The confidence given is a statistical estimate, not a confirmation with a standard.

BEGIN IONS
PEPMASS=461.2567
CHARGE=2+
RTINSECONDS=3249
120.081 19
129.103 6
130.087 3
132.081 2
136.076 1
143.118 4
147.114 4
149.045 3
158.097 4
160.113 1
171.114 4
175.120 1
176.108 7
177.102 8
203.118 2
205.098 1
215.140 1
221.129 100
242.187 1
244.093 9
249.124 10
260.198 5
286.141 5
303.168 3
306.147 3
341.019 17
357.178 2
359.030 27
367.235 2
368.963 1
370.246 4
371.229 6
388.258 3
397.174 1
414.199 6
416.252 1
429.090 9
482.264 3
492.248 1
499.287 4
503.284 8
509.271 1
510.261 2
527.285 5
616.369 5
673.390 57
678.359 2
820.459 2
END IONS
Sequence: TFGLDQIK (50%); alternatively TFGLDQLK (50%)
Neutral mass: 920.499 Da
Annotated peaks for the first candidate: 221.129 a2 | 673.390 y6 | 120.081 immonium F | 249.124 b2 | 244.093 int DQ | 503.284 y4 | 177.102 int FG-CO | 371.229 y3-NH3 | 414.199 int GLDQ | 129.103 y1-H2O | 286.141 int GLD | 616.369 y5 | 260.198 y2 | 147.114 y1 | 171.114 int GL | 370.246 y3-H2O | 143.118 int GL-CO | 388.258 y3 | 130.087 y1-NH3 | 306.147 b3 | 820.459 y7 | 357.178 int LDQ | 205.098 int FG | 242.187 y2-H2O

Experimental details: Source organism: Homo sapiens. For these spectra the fragmentation method was HCD.